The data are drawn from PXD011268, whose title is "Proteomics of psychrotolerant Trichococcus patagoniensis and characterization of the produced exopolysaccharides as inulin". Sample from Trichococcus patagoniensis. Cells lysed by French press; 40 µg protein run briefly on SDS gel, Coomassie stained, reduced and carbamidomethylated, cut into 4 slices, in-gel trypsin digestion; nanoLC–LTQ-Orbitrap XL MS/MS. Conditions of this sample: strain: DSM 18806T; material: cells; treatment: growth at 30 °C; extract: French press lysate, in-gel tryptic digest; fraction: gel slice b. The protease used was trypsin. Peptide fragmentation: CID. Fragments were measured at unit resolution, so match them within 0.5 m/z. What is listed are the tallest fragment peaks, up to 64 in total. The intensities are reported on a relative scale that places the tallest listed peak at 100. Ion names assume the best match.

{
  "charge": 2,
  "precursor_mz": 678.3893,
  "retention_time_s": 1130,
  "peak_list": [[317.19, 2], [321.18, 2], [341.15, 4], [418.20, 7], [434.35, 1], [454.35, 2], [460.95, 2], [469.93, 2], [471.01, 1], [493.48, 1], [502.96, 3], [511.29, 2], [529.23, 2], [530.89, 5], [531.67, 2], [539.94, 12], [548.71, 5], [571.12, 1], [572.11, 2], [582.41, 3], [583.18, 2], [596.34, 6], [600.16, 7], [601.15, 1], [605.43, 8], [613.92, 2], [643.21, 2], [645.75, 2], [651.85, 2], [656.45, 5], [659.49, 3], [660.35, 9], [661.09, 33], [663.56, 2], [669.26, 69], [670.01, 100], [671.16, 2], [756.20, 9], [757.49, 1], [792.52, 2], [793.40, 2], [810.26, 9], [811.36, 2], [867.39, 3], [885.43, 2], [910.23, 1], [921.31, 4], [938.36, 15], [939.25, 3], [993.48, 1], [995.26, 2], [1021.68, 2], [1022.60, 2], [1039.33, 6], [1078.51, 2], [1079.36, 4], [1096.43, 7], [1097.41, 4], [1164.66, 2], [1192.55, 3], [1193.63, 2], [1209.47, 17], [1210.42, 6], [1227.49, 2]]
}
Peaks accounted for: 418.20 y4 | 756.20 y7 | 1227.49 y11 | 600.16 b5 | 810.26 b7 | 938.36 b8 | 1039.33 b9 | 1096.43 b10 | 1209.47 b11 | 529.23 y5-NH3 | 867.39 y8-H2O | 793.40 b7-NH3 | 921.31 b8-NH3 | 1079.36 b10-NH3 | 539.94 b10-H2O++ | 1192.55 b11-NH3 | 605.43 b11++ or y11-H2O++ | 669.26 p-H2O++ | 601.15 b5 M+1 | 811.36 b7 M+1 | 939.25 b8 M+1 | 1097.41 b10 M+1 | 1193.63 b11-NH3 M+1 | 1210.42 b11 M+1
Interpretation: QSVREPLQTGLK
Confidence: 0.99
Modified residues: none | Calculated mass: 1354.7569 Da | Explained intensity: 47% | Protein: ATP synthase subunit alpha (atpA, A0A2T5IN56) | Residues: 140-151 | Protein's organism: Trichococcus patagoniensis | Precursor neutral mass: 1354.764 Da